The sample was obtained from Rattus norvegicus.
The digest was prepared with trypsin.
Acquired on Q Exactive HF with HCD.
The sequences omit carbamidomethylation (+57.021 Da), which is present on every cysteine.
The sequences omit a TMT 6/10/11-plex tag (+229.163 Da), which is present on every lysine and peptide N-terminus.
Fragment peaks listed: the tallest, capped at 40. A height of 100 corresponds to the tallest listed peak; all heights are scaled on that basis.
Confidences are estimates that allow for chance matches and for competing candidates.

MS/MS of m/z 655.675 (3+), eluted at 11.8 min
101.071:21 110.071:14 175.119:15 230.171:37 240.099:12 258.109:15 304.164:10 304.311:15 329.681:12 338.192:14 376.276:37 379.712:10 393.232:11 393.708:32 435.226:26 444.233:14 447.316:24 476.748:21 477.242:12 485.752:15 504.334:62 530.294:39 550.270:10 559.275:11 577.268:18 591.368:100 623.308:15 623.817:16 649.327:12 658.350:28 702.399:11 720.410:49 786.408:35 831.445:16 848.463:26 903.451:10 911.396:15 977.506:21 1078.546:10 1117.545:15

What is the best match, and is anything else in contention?
YHQQTTEQESGAK (prob. 0.99)

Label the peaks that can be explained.
imm. Q at 101.071 | imm. H at 110.071 | cleaved tag at 230.171 | int EQ-H2O at 240.099 | int EQ at 258.109 | b3++ at 329.681 | y1 at 376.276 | b1 at 393.232 | b4++ at 393.708 | b5-H2O++ at 435.226 | b5++ at 444.233 | y2 at 447.316 | b6-H2O++ at 485.752 | y3 at 504.334 | b2 at 530.294 | b7-H2O++ at 550.270 | b7++ at 559.275 | y4 at 591.368 | b8++ at 623.308 | b3 at 658.350 | y5-H2O at 702.399 | y5 at 720.410 | b4 at 786.408 | y6-NH3 at 831.445 | y6 at 848.463 | y7 at 977.506 | y8 at 1078.546 | b7 at 1117.545